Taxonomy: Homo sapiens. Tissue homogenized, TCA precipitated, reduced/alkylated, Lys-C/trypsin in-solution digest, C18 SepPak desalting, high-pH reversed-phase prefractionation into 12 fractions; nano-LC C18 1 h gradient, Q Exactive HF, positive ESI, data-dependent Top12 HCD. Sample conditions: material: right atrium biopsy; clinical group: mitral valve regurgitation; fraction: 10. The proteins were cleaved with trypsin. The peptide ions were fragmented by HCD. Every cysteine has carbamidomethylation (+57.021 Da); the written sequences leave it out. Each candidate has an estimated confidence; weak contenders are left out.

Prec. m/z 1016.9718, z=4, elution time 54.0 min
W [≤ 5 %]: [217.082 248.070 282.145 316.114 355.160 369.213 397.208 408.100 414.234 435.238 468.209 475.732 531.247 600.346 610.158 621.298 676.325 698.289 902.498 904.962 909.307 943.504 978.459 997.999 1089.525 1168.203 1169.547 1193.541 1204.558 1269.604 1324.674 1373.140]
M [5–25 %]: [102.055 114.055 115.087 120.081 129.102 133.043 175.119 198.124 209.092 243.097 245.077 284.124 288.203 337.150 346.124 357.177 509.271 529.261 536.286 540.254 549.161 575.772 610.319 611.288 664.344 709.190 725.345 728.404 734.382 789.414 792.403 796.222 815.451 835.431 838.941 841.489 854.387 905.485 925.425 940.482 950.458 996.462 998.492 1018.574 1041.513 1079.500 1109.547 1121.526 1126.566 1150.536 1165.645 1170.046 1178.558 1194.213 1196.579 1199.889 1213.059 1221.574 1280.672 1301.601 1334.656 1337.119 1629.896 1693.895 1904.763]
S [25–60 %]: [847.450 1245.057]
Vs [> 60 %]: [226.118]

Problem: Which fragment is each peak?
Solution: 175.119 is y1, 288.203 is y2, 435.238 is y3, 536.286 is y4, 664.344 is y5, 792.403 is y6, 905.485 is y7, 1018.574 is y8, 1165.645 is y9, 1280.672 is y10, 1693.895 is y14, 847.450 is y14^2+, 904.962 is y15^2+, 940.482 is y16^2+, 997.999 is y17^2+, 1041.513 is y18^2+, 1121.526 is y19^2+, 1245.057 is y21^2+, 1301.601 is y22^2+, 1337.119 is y23^2+, 1199.889 is y33^3+, 114.055 is b1, 243.097 is b2, 468.209 is b4, 600.346 is y5-64, 728.404 is y6-64, 841.489 is y7-64, 1629.896 is y14-64, 815.451 is y14-64^2+, 838.941 is y14-17^2+, 1089.525 is y19-64^2+, 1213.059 is y21-64^2+, 1269.604 is y22-64^2+, 282.145 is internal-PPS, 284.124 is internal-ADP, 316.114 is internal-DEA, 337.150 is internal-EPQ-18, 346.124 is internal-TDE, 355.160 is internal-EPQ, 408.100 is internal-SCC, 414.234 is internal-PSTK, 509.271 is internal-PPSGGL, 529.261 is internal-PSTKD, 676.325 is internal-PSTKDF, 102.055 is imm E, 120.081 is imm F, 133.043 is imm C(cam), 998.492 is y17^2+ 13C

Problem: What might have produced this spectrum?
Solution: (ac)-AEPQPPSGGLTDEAALSCCSDADPSTKDFLLQQTM(ox)LR
Confidence: confident, 99%

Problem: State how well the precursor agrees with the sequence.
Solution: m/z calculated: 1016.9685. Resulting error: +3.2 ppm.

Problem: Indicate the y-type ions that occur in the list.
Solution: y1, y2, y3, y4, y5, y6, y7, y8, y9, y10, y14, y15, y16, y17, y18, y19, y21, y22, y23 and y33.